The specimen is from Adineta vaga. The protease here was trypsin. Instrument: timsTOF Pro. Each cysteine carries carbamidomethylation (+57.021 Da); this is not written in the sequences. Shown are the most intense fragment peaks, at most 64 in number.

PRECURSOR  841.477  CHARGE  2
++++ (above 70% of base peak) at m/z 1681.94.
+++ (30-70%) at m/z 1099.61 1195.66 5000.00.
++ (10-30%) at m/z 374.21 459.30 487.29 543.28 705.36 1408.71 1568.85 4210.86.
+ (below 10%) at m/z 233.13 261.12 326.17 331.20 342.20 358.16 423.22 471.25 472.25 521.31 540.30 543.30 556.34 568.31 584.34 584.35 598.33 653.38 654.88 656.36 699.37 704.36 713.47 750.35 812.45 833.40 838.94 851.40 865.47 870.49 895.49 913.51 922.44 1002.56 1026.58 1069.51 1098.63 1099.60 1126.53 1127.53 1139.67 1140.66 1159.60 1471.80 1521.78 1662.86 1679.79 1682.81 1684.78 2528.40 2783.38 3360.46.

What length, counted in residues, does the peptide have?
Its length is 15 residues.

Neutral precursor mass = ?
The m/z less the proton mass (1.00728), all multiplied by 2, is 1680.939 Da.

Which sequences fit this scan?
#1 LPYIPEVTLIPDPSK | confident, 99%

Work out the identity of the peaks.
mz,ion
326.17,PEV internal
331.20,y3
374.21,b3
423.22,IPDP internal
459.30,a4
487.29,b4
540.30,PEVTL internal
543.28,y5
584.35,b5
598.33,y11++
653.38,PEVTLI internal
654.88,y12++
656.36,y6
699.37,PYIPEV internal
812.45,b7
870.49,y8
895.49,b8-H2O
913.51,b8
1026.58,b9
1139.67,b10
1195.66,y11
1471.80,y13
1568.85,y14
1681.94,precursor

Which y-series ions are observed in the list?
y3, y5, y6, y8, y11, y12, y13 and y14.